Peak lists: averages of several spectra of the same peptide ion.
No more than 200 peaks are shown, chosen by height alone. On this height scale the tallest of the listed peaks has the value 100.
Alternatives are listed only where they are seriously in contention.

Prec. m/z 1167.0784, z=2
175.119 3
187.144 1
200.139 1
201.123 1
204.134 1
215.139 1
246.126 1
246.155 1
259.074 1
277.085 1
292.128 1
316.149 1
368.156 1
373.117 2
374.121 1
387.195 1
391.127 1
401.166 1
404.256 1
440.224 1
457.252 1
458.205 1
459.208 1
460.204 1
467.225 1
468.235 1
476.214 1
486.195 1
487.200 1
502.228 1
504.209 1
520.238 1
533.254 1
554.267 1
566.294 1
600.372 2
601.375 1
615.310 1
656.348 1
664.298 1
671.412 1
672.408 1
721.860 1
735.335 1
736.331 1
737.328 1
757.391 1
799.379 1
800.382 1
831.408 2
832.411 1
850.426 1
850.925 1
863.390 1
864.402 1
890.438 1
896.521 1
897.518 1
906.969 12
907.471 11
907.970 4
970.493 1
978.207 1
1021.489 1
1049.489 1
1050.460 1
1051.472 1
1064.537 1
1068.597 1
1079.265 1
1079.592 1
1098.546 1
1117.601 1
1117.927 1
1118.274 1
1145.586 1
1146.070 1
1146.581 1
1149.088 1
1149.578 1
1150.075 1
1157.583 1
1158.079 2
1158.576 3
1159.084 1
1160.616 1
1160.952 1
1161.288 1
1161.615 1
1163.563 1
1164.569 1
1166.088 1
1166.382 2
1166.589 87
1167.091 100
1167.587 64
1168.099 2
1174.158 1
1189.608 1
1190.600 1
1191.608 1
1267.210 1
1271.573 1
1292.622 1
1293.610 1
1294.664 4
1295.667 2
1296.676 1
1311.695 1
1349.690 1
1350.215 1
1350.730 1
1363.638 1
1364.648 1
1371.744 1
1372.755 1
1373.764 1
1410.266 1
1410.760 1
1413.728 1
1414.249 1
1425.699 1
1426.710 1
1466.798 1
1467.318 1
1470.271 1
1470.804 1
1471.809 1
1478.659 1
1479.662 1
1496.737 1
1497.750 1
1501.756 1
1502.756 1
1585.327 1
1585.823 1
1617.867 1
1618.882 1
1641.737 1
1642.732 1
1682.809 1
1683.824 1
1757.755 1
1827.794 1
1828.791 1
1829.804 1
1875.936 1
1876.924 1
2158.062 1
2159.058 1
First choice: GFSIDLWAMPVQ(+0.98)RPYNPNAR (0.40); or GFSIDLWAMPVQRPYN(+0.98)PNAR (0.40); or GFSIDLWAMPVQRPYNPN(+0.98)AR (0.10)
Protein's organism: Escherichia coli
Ions assigned for the first candidate: 175.119: y1 | 246.155: y2 | 292.128: b3 | 440.224: y4-NH3 | 457.252: y4 | 502.228: b5-H2O | 520.238: b5 | 554.267: y5-NH3 | 615.310: b6-H2O | 831.408: y7 | 832.411: y7 isotope | 890.438: b8 | 1158.079: precursor-H2O^2+ | 1158.576: precursor-H2O^2+ isotope | 1159.084: precursor-H2O^2+ 2nd isotope | 1167.091: precursor^2+ | 1167.587: precursor^2+ isotope | 1168.099: precursor^2+ 2nd isotope

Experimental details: The sample analysed here came from Escherichia coli. Fragmentation by HCD.